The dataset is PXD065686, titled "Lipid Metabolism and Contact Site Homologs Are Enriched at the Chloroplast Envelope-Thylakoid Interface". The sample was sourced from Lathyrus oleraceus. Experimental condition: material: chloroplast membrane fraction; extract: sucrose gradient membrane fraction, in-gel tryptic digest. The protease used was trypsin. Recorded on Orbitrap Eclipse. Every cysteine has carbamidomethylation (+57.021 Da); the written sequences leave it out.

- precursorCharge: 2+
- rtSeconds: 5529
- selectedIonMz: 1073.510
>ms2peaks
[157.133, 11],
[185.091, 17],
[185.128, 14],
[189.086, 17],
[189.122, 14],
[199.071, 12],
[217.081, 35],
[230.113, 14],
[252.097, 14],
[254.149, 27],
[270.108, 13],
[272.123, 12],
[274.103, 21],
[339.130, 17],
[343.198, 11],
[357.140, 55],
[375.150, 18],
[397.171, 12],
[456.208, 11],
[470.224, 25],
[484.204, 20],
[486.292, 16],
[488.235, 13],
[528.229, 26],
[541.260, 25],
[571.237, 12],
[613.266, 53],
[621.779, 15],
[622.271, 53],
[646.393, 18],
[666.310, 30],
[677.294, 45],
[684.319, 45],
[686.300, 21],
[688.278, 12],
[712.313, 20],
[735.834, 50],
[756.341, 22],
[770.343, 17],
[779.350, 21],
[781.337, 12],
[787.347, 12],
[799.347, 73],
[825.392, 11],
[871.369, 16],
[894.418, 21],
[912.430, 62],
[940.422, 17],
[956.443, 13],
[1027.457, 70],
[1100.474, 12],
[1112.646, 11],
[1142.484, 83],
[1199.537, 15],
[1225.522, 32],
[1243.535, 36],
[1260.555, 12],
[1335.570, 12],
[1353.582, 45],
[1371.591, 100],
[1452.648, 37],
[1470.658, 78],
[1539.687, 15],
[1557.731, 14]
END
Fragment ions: 189.122 -> y2, 185.091 -> b2, 272.123 -> b3, 484.204 -> b5, 571.237 -> b6, 684.319 -> b7, 799.347 -> b8, 912.430 -> b9, 1027.457 -> b10, 1142.484 -> b11, 1243.535 -> b12, 1371.591 -> b13, 1470.658 -> b14, 666.310 -> b7-H2O, 781.337 -> b8-H2O, 894.418 -> b9-H2O, 1225.522 -> b12-H2O, 1353.582 -> b13-H2O, 1452.648 -> b14-H2O, 1539.687 -> b15-H2O, 456.208 -> a5, 157.133 -> internal-LA-CO, 185.128 -> internal-LA, 189.086 -> internal-DT-CO, 199.071 -> internal-DT-H2O, 217.081 -> internal-DT, 230.113 -> internal-TQ, 274.103 -> internal-SEG, 343.198 -> internal-GTLA, 375.150 -> internal-SEGT, 397.171 -> internal-PSPD, 528.229 -> internal-PDSLD
First choice: SPSPDSLDLDDTQVSEGTLAV (0.95)
Modifications: none | Intensity explained: 59% | Cleavages seen: 13 of 20 | Taxon: Pisum sativum | Order not fixed by the main ion series: S1-P2, P4-D5, S15-L19, A20-V21